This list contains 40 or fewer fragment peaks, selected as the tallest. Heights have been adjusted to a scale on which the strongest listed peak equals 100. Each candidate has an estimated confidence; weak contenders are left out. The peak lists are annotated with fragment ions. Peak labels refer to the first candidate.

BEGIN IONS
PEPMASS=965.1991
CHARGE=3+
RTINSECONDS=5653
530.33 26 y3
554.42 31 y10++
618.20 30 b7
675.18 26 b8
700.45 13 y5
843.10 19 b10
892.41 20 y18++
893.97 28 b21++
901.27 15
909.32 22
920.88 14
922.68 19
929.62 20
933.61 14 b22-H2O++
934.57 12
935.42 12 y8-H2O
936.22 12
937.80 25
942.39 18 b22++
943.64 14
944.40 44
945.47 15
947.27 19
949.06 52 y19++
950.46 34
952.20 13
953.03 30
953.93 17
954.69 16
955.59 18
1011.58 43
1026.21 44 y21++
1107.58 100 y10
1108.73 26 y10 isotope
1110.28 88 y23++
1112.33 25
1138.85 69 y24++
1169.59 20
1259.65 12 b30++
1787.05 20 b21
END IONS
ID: (ac)-ASAM(ox)AGAGPAPGLPVAGGPVVPGPGVGIPGK(tmt)
Reliability: 0.90
Calculated monoisotopic mass: 2892.5734 Da; Precursor error: +0.7 ppm; Backbone bonds with an ion: 10 of 30; Protein match: RNA-binding protein 42 (Rbm42, Q91V81); Location: 2-32; Protein's organism: Mus musculus; Observed mass: 2892.575 Da

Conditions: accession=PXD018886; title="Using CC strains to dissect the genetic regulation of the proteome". The sample under study is from Mus musculus. Proteins were cut into peptides with trypsin. The mass spectrometer used was Orbitrap Fusion Lumos, with CID as the fragmentation method. Fragments were measured at unit resolution, so match them within 0.5 m/z.